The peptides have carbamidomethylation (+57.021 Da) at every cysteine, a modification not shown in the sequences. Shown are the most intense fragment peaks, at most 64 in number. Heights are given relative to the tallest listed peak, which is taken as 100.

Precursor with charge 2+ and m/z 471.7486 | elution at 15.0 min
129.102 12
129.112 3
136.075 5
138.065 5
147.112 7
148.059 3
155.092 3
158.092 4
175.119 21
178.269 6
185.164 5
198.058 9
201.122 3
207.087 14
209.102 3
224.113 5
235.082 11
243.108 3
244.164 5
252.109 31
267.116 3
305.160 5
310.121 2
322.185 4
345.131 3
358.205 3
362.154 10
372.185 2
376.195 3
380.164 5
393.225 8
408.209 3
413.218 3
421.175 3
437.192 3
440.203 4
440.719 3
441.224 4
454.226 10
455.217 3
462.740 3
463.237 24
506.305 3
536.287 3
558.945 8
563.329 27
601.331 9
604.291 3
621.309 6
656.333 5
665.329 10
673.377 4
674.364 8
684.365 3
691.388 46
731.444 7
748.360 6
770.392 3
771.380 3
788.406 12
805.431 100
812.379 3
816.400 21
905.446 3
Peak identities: 175.12 -> y1 +R; 322.19 -> y2 +F; 393.23 -> y3 +A; 506.31 -> y4 +L; 563.33 -> y5 +G; 691.39 -> y6 +Q; 805.43 -> y7 +N; 252.11 -> b2 +HN; 380.16 -> b3 +Q; 437.19 -> b4 +G; 621.31 -> b6 +LA; 158.09 -> y1-NH3; 305.16 -> y2-NH3; 376.20 -> y3-NH3; 674.36 -> y6-NH3; 788.41 -> y7-NH3; 235.08 -> b2-NH3; 362.15 -> b3-H2O; 604.29 -> b6-NH3; 224.11 -> a2; 462.74 -> precursor-H2O^2+; 463.24 -> precursor-NH3^2+; 243.11 -> internal NQ; 129.11 -> Imm-R
Matches:
1. HNQGLAFR (99%)
Modified residues: none | Matched intensity: 62% | Source protein: Acyl-coenzyme A synthetase ACSM1, mitochondrial (Acsm1, Q91VA0) | Location: 234-241 | Protein's organism: Mus musculus | Precursor neutral mass: 941.483 Da

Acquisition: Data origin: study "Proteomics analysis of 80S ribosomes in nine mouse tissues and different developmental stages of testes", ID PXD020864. Sample origin: Mus musculus. Recorded for this sample: material: liver; time: adult; extract: 80S ribosome (monosome) proteins. Peptides were produced with trypsin as the protease. Instrument = Orbitrap Fusion Lumos; fragmentation = HCD.